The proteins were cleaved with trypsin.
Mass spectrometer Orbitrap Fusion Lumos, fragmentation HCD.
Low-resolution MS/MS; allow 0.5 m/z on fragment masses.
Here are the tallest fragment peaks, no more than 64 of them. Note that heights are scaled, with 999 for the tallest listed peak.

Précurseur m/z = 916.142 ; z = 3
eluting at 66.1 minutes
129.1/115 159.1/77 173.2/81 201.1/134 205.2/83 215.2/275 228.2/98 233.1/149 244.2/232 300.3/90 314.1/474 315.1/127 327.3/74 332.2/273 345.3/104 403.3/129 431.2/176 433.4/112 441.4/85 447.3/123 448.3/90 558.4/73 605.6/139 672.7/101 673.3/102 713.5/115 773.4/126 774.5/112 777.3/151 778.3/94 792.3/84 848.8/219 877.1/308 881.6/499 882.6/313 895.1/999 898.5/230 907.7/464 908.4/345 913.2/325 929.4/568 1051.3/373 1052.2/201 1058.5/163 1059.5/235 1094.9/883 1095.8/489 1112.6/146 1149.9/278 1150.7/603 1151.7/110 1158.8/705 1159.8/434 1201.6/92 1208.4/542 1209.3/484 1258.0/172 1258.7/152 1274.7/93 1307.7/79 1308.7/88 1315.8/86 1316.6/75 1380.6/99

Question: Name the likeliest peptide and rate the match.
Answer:
1. MTVVQSYLGDTHYKEIPAPSALTPK (almost certain)

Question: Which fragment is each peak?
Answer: y1-H2O (129.1), y3^2 (173.2), a2 (205.2), b2-H2O (215.2), b2 (233.1), y2 (244.2), b3-H2O (314.1), y3-H2O (327.3), b3 (332.2), y3 (345.3), a4 (403.3), b4 (431.2), y9^2 or y4-NH3 (441.4), y7 (713.5), b15^2 (877.1), y9 (881.6), y9 13C (882.6), y17^2 (913.2), y19^2 (1051.3), y20^2 (1094.9), y21^2 (1158.8), b22^2 (1201.6), y22^2 (1208.4), y23^2 (1258.0), y24^2 (1308.7)